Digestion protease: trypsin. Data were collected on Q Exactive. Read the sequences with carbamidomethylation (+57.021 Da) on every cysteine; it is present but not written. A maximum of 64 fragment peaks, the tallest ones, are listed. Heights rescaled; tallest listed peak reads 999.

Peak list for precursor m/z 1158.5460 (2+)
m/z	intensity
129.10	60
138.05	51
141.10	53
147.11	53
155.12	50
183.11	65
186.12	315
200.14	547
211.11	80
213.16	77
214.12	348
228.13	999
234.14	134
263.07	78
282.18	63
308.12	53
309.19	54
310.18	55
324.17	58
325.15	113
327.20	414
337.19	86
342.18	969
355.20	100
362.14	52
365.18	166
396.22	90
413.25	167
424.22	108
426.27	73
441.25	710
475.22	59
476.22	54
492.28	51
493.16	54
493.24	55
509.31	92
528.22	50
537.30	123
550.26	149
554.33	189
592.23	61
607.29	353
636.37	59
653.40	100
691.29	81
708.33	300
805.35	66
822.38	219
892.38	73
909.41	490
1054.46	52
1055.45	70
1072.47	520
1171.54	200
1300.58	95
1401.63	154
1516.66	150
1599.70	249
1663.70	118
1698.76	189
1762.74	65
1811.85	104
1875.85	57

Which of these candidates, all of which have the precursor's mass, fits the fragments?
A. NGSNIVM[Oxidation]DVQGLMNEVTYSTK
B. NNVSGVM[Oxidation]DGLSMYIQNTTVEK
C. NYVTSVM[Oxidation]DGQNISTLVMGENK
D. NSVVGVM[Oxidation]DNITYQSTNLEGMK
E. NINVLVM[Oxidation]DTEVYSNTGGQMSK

E fits best. b and y ions matched to peaks: 1 for A, 1 for B, 1 for C, 1 for D and 21 for E.

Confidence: confident
Explained peaks:
  147.11 y1+
  234.14 y2+
  365.18 y3+
  493.24 y4+
  550.26 y5+
  607.29 y6+
  708.33 y7+
  822.38 y8+
  909.41 y9+
  1072.47 y10+
  1171.54 y11+
  1300.58 y12+
  1401.63 y13+
  1516.66 y14+
  1663.70 y15+
  1875.85 y17+
  228.13 b2+
  342.18 b3+
  441.25 b4+
  554.33 b5+
  653.40 b6+
  129.10 y1-H2O+
  476.22 y4-NH3+
  805.35 y8-NH3+
  892.38 y9-NH3+
  1054.46 y10-H2O+
  1055.45 y10-NH3+
  528.22 y10-NH3++
  1599.70 y15-CH4SO+
  1698.76 y16-CH4SO+
  1811.85 y17-CH4SO+
  211.11 b2-NH3+
  324.17 b3-H2O+
  325.15 b3-NH3+
  424.22 b4-NH3+
  537.30 b5-NH3+
  636.37 b6-NH3+
  200.14 a2+
  413.25 a4+
  186.12 internal NV-CO
  213.16 internal VL
  214.12 internal NV
  263.07 internal M[Oxidation]D
  327.20 internal INV
  362.14 internal VM[Oxidation]D
  426.27 internal NVLV
  475.22 internal LVM[Oxidation]D
  493.16 internal M[Oxidation]DTE